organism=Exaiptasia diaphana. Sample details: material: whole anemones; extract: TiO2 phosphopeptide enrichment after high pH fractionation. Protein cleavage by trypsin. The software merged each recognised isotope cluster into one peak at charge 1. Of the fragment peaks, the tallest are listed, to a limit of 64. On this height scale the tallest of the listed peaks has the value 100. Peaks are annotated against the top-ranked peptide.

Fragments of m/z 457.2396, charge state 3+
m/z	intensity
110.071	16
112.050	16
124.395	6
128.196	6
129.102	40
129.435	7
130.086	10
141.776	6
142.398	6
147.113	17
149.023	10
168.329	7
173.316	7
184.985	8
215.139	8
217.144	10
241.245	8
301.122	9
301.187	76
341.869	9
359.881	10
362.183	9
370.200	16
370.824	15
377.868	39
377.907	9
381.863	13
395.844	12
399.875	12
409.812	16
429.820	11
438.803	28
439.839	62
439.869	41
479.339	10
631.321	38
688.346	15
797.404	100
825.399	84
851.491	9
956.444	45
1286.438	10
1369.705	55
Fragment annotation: 147.113 [y1]; 301.187 [y3]; 370.200 [y7 2+]; 631.321 [b5]; 688.346 [b6]; 825.399 [b7]; 956.444 [b8]; 129.102 [y1-H2O]; 130.086 [y1-NH3]; 797.404 [a7]; 1369.705 [precursor]; 110.071 [immonium H]
ID: VRYPDGHMIPGK
Reliability: firm
Formula: C61H96N18O16S | Theoretical neutral mass: 1368.6972 Da | Matched intensity: 54% | Organism: Exaiptasia diaphana | Residues the ladder does not order: V1-D5, P10-G11